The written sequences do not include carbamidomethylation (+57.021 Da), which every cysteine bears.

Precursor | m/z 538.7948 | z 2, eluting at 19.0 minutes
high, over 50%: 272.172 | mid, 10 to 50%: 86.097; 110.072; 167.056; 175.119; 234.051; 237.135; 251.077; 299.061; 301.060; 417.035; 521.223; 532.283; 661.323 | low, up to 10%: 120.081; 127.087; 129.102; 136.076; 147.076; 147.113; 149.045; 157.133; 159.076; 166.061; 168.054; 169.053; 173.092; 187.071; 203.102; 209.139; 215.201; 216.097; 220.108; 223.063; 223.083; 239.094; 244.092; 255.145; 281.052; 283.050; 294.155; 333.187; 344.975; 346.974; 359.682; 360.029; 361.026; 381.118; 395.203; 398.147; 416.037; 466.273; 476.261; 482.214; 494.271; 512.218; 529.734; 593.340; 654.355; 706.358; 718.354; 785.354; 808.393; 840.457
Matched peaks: 272.172 y2, 175.119 y1, 237.135 b2, 110.072 immonium H, 840.457 y8, 494.271 b5, 593.340 b6, 209.139 a2, 395.203 b4, 294.155 b3, 255.145 y2-NH3, 333.187 y6-NH3++, 476.261 b5-H2O
Top hit: VHGTVVPDPR
Match confidence: near certain
Intensity explained: 33% | Backbone bonds with an ion: 7 of 9 | Organism: Frankia alni | Observed mass: 1075.575 Da | Order not shown by the fragments: V1-H2, P7-D8

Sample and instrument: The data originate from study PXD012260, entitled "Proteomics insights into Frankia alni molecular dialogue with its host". The sample was taken from Frankia alni ACN14a. Recorded for this sample: strain: ACN14a. Digestion: trypsin. The measurements were made on Q Exactive.